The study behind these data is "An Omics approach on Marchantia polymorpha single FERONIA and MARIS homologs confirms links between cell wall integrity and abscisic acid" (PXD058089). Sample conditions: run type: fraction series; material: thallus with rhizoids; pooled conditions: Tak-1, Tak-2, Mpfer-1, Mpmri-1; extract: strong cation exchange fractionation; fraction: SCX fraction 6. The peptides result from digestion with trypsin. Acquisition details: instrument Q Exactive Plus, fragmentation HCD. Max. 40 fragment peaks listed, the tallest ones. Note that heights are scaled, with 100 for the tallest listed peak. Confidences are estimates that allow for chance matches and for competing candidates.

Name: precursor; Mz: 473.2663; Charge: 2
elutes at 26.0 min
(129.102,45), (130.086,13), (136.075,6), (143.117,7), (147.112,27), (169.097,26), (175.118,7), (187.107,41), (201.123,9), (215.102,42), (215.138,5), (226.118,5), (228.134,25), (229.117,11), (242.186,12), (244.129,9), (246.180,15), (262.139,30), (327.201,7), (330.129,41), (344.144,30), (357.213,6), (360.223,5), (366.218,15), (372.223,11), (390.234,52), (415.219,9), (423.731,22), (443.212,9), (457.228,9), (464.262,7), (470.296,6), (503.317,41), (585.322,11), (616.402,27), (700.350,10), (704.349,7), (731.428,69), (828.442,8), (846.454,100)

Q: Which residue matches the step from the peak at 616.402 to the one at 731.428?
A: The peaks are 115.026 apart, matching aspartate (D) with residue mass 115.027.

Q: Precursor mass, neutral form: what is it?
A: Mass (neutral) 944.518 Da, computed as (m/z − 1.00728) × 2.

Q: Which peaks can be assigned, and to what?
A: 147.112 [y1 +K], 262.139 [y2 +D], 390.234 [y3 +K], 503.317 [y4 +I], 616.402 [y5 +L], 731.428 [y6 +D], 366.218 [y6++], 846.454 [y7 +D], 423.731 [y7++], 215.102 [b2 +VD], 330.129 [b3 +D], 443.212 [b4 +L], 129.102 [y1-H2O], 130.086 [y1-NH3], 244.129 [y2-H2O], 372.223 [y3-H2O], 357.213 [y6-H2O++], 828.442 [y7-H2O], 415.219 [y7-NH3++], 187.107 [a2], 464.262 [parent-H2O++], 201.123 [internal DL-CO], 229.117 [internal DL], 242.186 [internal IK], 344.144 [internal DDL], 457.228 [internal DDLI], 470.296 [internal DLIK]

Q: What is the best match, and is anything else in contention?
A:
* VDDLIKDK | high, 99%

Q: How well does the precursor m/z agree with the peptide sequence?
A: The expected m/z is 473.2662, making the error +0.2 ppm.